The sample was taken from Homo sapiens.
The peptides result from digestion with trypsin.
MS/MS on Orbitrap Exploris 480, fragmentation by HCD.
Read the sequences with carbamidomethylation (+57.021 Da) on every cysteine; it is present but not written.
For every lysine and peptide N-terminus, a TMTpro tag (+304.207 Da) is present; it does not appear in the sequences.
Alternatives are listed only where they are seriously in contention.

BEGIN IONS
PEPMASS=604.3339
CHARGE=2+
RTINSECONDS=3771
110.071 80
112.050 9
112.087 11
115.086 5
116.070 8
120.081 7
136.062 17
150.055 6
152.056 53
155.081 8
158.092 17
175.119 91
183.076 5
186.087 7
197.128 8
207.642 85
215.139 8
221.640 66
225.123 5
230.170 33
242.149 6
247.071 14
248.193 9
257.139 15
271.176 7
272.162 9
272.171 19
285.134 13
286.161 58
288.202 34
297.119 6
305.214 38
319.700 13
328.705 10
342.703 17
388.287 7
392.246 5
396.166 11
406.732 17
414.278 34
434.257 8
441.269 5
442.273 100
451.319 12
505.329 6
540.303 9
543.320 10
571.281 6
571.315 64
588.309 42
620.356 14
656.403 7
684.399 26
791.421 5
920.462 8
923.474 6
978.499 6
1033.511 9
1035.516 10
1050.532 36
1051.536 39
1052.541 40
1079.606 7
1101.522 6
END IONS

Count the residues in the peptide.
It contains 8 residues.

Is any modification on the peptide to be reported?
Modifications to report: none.

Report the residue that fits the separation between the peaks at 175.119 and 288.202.
Observed 113.083, residue mass 113.084, matched to leucine or isoleucine (L/I).

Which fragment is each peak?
{"y1+ +R": 175.119, "y2+ +L": 288.202, "y5+ +NGE": 588.309, "b1+ +S": 392.246, "b2+ +L": 505.329, "b3+ +D": 620.356, "b5+ +NG": 791.421, "b6+ +E": 920.462, "y1-NH3+": 158.092, "y2-NH3+": 271.176, "y5-NH3+": 571.281, "Imm-R-NH3": 112.087, "whole tag": 305.214}

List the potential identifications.
- SLDNGELR - almost certain, 99%

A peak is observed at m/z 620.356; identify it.
The peak at m/z 620.356 belongs to b3+, i.e. the first 3 residues (SLD), charge 1+.